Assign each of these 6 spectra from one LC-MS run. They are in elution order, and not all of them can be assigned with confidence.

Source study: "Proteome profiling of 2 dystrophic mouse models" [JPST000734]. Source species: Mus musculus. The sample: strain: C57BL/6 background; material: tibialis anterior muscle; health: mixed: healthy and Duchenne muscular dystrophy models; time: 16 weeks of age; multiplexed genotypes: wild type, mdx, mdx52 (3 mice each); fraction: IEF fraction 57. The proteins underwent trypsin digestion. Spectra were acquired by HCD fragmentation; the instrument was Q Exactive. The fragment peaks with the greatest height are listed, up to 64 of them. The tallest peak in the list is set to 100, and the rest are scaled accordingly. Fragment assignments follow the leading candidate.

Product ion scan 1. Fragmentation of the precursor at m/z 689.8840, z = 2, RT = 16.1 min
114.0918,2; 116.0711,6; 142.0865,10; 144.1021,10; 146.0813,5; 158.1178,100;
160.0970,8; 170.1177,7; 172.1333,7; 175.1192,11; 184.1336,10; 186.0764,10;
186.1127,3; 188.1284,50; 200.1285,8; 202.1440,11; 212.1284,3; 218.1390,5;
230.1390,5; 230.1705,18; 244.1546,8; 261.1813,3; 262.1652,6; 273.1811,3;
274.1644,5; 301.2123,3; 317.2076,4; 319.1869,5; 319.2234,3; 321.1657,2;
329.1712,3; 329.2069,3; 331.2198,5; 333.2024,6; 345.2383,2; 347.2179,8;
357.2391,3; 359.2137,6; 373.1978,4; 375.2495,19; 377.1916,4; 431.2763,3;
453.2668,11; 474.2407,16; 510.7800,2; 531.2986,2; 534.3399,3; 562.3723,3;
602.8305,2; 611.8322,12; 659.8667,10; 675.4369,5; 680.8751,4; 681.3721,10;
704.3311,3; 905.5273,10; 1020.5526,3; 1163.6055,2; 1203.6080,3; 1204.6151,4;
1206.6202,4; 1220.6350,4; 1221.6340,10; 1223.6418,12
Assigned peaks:
y1: 175.1192
y3: 675.4369
y5: 905.5273
y5^2: 453.2668
y6: 1020.5526
y6^2: 510.7800
b1: 359.2137
b2: 474.2407
b4: 704.3311
b5^2: 531.2986
b6^2: 602.8305
a1: 331.2198
precursor-H2O^2: 680.8751
precursor-NH3^2: 681.3721
whole tag: 230.1705
Potential peptides:
1) [+229.1629]-EDTEK[+229.1629]E[+14.0157]R | high
PTMs: a TMT 6/10/11-plex tag on the N-terminus, a TMT 6/10/11-plex tag on K5 and methylation on E6 | Monoisotopic mass: 1377.7506 Da | Bond coverage: 5 of 6 | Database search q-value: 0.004

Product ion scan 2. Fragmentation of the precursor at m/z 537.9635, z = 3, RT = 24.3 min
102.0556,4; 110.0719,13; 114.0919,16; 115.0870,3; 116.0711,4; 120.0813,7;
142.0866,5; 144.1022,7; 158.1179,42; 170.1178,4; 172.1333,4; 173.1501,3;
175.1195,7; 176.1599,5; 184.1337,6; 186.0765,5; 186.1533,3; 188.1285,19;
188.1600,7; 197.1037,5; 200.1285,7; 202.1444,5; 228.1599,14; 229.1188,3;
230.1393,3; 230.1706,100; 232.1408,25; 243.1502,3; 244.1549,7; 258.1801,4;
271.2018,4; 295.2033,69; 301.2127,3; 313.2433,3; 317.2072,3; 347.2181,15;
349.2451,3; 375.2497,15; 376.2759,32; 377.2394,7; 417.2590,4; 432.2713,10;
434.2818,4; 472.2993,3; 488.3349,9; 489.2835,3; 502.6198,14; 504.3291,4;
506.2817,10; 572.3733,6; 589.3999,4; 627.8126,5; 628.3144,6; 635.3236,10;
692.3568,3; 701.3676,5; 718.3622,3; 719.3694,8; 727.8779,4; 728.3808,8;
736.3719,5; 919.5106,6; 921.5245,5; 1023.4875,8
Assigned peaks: nothing assigned
Potential peptides: unknown

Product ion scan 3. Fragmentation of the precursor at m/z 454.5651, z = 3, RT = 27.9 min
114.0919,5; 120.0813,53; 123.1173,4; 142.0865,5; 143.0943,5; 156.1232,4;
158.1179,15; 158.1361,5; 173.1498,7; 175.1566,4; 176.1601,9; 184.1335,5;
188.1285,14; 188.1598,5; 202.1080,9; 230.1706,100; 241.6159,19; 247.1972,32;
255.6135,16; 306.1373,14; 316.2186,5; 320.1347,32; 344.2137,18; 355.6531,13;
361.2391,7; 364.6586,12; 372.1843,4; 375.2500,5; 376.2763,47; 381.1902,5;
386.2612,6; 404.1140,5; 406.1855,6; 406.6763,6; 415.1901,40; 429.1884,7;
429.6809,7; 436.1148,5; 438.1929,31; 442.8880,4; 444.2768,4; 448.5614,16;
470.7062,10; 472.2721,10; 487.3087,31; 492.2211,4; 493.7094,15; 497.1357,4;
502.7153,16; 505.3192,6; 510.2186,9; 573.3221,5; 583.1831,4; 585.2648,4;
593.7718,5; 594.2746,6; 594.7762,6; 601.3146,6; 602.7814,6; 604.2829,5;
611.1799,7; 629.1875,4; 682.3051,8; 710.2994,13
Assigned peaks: nothing assigned
Potential peptides: unknown

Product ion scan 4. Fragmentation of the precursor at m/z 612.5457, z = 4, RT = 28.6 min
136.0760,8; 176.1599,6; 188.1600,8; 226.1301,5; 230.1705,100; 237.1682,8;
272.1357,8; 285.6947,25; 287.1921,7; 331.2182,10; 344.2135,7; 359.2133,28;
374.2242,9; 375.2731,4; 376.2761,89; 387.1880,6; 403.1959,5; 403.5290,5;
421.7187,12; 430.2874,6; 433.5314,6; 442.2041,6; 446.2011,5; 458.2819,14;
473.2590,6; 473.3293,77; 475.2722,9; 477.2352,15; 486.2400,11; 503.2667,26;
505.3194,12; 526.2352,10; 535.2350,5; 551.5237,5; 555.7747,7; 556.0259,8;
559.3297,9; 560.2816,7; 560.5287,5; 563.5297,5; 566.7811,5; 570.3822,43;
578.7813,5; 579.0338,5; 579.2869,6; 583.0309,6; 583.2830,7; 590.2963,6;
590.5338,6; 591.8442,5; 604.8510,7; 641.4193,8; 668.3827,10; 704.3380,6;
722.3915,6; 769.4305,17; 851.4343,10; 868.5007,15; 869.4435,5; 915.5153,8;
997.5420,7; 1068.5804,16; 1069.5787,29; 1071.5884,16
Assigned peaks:
y1: 376.2761
y2: 473.3293
y2^2: 237.1682
y3: 570.3822
y3^2: 285.6947
y4: 641.4193
y6^2: 486.2400
b1: 287.1921
b2: 374.2242
b3: 503.2667
b4: 590.2963
y6-H2O^2: 477.2352
a3: 475.2722
int(RD): 272.1357
Imm-Y: 136.0760
whole tag: 230.1705
Potential peptides:
1) [+229.1629]-GSESTGPVTC[+57.0215]RDEYAPPK[+229.1629] with a potassium ion in place of a proton (+37.956 Da); the site is not settled | high

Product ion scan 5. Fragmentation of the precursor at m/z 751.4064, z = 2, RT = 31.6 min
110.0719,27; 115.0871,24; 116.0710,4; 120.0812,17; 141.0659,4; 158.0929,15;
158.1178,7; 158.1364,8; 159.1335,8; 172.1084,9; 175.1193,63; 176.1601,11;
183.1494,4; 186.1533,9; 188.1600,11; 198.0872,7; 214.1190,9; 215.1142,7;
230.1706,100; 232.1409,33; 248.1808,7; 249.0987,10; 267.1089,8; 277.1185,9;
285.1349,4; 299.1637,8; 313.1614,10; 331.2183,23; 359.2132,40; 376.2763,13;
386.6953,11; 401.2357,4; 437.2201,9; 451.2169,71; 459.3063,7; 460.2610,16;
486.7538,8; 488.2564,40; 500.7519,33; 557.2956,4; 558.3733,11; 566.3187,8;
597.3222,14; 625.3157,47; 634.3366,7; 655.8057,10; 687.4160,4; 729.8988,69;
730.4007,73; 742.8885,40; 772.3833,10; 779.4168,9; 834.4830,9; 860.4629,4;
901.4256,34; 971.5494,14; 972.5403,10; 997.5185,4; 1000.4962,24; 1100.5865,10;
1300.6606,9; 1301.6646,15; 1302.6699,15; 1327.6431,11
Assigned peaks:
y1: 175.1193
y2: 232.1409
b1: 359.2132
b2: 488.2564
b3: 625.3157
b4: 772.3833
b5: 901.4256
b5^2: 451.2169
b6: 1000.4962
b6^2: 500.7519
b7^2: 557.2956
y1-NH3: 158.0929
y2-NH3: 215.1142
a1: 331.2183
a2: 460.2610
a3: 597.3222
int(EH-H2O): 249.0987
int(EH): 267.1089
int(FE): 277.1185
int(HF): 285.1349
Imm-H: 110.0719
Imm-F: 120.0812
whole tag: 230.1706
Potential peptides:
1) [+229.1629]-EEHFEVLRGR as its M+1 isotope | high
PTMs: a TMT 6/10/11-plex tag on the N-terminus | Monoisotopic mass: 1499.8048 Da | Bond coverage: 9 of 9 | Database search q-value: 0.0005

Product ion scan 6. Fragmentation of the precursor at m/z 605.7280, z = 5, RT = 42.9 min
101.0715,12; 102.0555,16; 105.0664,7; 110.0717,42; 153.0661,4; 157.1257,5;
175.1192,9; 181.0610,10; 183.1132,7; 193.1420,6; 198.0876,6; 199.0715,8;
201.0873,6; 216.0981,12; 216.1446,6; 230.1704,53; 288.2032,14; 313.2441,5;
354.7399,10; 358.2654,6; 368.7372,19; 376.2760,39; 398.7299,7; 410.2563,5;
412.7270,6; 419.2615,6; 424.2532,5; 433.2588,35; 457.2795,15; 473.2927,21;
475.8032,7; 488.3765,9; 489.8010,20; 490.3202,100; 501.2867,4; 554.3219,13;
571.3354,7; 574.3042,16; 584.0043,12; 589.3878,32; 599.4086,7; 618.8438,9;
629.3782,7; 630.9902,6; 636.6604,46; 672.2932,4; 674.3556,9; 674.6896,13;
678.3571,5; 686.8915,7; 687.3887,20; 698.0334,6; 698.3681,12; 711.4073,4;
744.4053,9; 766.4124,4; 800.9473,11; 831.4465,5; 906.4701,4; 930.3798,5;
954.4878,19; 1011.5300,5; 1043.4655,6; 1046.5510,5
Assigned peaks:
y1: 376.2760
y2: 490.3202
y3: 589.3878
b1: 358.2654
b3: 599.4086
b4^2: 368.7372
b5^2: 433.2588
b6^2: 489.8010
b7^2: 554.3219
b8^2: 618.8438
b14^2: 954.4878
b14^3: 636.6604
b15^3: 674.3556
b16^2: 1046.5510
b16^3: 698.0334
y2-NH3: 473.2927
b5-H2O^2: 424.2532
int(SQ-H2O): 198.0876
int(EA): 201.0873
int(SQ): 216.0981
Imm-Q: 101.0715
Imm-E: 102.0555
Imm-H: 110.0717
whole tag: 230.1704
b15^3 M+1: 674.6896
b16^3 M+1: 698.3681
Potential peptides:
1) [+229.1629]-KIQHELEEAEERADIAESQVNK[+229.1629] | high
PTMs: a TMT 6/10/11-plex tag on the N-terminus and a TMT 6/10/11-plex tag on K22 | Monoisotopic mass: 3023.5929 Da | Bond coverage: 13 of 21